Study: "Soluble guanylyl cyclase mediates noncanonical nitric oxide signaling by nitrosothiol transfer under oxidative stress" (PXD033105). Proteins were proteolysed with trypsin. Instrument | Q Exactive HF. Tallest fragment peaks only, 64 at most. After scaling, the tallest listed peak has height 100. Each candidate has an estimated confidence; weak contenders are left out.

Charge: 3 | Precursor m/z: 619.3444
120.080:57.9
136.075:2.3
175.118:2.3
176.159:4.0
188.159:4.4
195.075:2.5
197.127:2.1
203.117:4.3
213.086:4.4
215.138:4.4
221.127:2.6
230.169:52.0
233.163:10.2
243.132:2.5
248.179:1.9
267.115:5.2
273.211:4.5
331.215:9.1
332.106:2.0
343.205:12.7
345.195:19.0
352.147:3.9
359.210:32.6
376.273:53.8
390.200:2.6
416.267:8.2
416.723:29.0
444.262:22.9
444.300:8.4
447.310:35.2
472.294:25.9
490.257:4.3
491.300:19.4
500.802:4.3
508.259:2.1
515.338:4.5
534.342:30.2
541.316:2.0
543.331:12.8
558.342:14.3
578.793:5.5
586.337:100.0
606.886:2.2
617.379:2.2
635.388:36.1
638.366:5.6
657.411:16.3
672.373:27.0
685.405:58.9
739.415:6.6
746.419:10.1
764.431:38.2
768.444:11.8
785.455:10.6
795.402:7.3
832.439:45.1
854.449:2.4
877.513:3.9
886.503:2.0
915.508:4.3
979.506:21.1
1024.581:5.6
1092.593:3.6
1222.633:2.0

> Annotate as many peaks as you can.
Imm-F (120.080), int IE-CO (215.138), tag ion (230.169), int IE (243.132), a1 (331.215), b1 (359.210), y1 (376.273), int FIE (390.200), a2 (444.300), y2 (447.310), b2 (472.294), y3 (534.342), a3 (558.342), b3 (586.337), y4-H2O (617.379), y4 (635.388), a4 (657.411), b4 (685.405), y5-H2O (746.419), y5 (764.431), b5-CH4SO (768.444), b5 (832.439), y6 (877.513), b6-CH4SO (915.508), b6 (979.506), y7 (1024.581), b7 (1092.593)

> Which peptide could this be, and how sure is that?
1. [TMT6plex]-ELNVM[Oxidation]FIETSAK[TMT6plex] (0.99)
Probably mixed in: [TMT6plex]-DVVELTDDTFDK[TMT6plex] (3+), giving b2 (444.262), y2 (491.300), b3 (543.331), y3 (638.366), b4 (672.373), y4 (739.415), b5 (785.455), b6 (886.503)